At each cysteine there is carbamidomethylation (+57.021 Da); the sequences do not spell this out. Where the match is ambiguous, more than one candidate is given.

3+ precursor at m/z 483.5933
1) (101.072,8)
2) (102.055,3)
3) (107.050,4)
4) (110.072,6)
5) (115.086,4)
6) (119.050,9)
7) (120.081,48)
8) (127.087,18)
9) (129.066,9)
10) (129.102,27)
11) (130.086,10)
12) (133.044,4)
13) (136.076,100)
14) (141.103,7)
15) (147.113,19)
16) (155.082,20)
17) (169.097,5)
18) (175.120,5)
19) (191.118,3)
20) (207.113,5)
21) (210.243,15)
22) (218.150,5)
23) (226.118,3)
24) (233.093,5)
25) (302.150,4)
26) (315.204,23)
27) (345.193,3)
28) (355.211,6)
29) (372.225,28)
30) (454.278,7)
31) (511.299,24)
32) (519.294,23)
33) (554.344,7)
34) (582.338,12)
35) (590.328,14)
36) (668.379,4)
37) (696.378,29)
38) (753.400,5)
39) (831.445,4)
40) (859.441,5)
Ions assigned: 101.07: internal-GA-CO, 120.08: immonium F, 127.09: internal-GP-CO, 129.07: internal-GA, 129.10: y1-H2O, 130.09: y1-NH3, 136.08: immonium Y, 141.10: internal-PA-CO, 147.11: y1, 155.08: internal-GP, 169.10: internal-PA, 218.15: y2, 226.12: internal-GPA, 302.15: internal-FGP, 315.20: y3, 355.21: b3, 372.23: y4, 454.28: b4, 511.30: b5, 519.29: y5, 554.34: a6, 582.34: b6, 590.33: y6, 696.38: b7, 753.40: y7, 831.45: a8, 859.44: b8
Matches:
* [Delta:H(2)C(2)]-RATVGANYAFGPAK: more likely than not
Observed mass: 1447.758 Da

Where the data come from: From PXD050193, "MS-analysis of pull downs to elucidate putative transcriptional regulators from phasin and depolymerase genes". The sample material stems from Cupriavidus necator H16. Cleaved with trypsin. For these measurements the instrument was Q Exactive HF. Peaks come from MaxQuant's processed lists, in which most multiply charged fragments are given as 1+.